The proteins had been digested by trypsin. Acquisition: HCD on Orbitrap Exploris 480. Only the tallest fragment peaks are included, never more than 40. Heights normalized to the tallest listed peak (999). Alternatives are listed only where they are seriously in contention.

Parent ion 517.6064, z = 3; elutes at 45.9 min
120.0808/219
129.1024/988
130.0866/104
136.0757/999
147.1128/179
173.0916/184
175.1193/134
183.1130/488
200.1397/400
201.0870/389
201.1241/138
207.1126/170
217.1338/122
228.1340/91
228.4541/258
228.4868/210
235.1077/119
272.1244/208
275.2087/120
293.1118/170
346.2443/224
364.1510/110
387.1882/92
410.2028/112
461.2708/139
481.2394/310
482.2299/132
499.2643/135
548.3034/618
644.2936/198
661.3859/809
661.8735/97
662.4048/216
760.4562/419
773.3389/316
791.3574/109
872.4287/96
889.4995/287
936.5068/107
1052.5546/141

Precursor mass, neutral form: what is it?
M = (m/z − 1.00728) × 3 = 1549.797 Da.

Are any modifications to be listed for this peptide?
No, none.

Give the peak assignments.
y1 at 147.1128 | y2 at 275.2087 | y3 at 346.2443 | y4 at 461.2708 | y5 at 548.3034 | y6 at 661.3859 | y7 at 760.4562 | y8 at 889.4995 | y9 at 1052.5546 | b2 at 228.1340 | b7 at 791.3574 | y1-H2O at 129.1024 | y1-NH3 at 130.0866 | b4-H2O at 410.2028 | b5-H2O at 481.2394 | b7-H2O at 773.3389 | a2 at 200.1397 | internal-AE-CO at 173.0916 | internal-LS-H2O at 183.1130 | internal-AE at 201.0870 | internal-LS at 201.1241 | internal-AY-CO at 207.1126 | internal-AY at 235.1077 | internal-AEA at 272.1244 | internal-YE at 293.1118 | internal-EAY at 364.1510 | internal-LSDA at 387.1882 | immonium Y at 136.0757

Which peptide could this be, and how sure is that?
QVAEAYEVLSDAKK
Confidence: firm
Competing matches: none

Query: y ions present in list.
y1, y2, y3, y4, y5, y6, y7, y8 and y9.